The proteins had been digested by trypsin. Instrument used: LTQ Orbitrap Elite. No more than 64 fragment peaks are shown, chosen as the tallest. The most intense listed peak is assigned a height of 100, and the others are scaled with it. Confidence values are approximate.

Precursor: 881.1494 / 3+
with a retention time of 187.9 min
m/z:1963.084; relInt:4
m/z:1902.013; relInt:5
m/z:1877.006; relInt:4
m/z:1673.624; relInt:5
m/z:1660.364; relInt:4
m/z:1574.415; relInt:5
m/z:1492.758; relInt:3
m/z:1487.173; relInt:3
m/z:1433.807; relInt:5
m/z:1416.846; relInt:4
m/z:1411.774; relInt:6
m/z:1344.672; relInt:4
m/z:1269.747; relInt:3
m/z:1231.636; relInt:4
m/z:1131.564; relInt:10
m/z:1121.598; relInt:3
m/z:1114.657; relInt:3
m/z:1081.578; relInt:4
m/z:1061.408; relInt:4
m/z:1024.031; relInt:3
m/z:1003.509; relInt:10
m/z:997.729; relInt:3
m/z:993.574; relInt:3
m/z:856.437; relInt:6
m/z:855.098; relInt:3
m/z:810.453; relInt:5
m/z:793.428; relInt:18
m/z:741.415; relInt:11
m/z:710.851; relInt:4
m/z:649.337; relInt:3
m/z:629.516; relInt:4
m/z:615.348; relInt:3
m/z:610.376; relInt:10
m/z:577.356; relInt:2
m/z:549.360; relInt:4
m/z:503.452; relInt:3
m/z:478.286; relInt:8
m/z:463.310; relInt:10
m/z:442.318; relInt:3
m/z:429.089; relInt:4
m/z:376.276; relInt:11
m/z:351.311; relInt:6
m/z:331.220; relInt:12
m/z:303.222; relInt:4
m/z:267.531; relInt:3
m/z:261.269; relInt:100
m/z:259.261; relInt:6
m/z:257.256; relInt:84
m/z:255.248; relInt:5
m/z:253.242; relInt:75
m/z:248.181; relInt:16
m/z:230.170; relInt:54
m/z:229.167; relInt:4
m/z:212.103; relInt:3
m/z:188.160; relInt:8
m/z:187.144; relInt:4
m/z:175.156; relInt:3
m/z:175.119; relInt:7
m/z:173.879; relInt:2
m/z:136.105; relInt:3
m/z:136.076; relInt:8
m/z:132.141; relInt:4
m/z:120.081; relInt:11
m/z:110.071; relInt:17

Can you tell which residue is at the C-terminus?
K = lysine.

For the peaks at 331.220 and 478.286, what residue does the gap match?
That is a gap of 147.066, so it matches phenylalanine (F) (residue mass 147.068).

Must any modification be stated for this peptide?
Yes, the peptide has a TMT 6/10/11-plex tag on the N-terminus, a TMT 6/10/11-plex tag on K6 and a TMT 6/10/11-plex tag on K16.

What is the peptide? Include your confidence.
(+229.16)-TFVTDK(+229.16)FNVQFDMFSK(+229.16), 0.99

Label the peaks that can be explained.
imm. F (120.081), intact tag (230.170), a1+ (303.222), b1+ (331.220), y1+ (376.276), y2+ (463.310), b2+ (478.286), a3+ (549.360), b3+ (577.356), y3+ (610.376), y4+ (741.415), b5+ (793.428), y5+ (856.437), y6+ (1003.509), y13-H2O++ (1024.031), y7+ (1131.564), y9+ (1344.672), b8+ (1411.774)

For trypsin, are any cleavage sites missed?
1 found, after K6.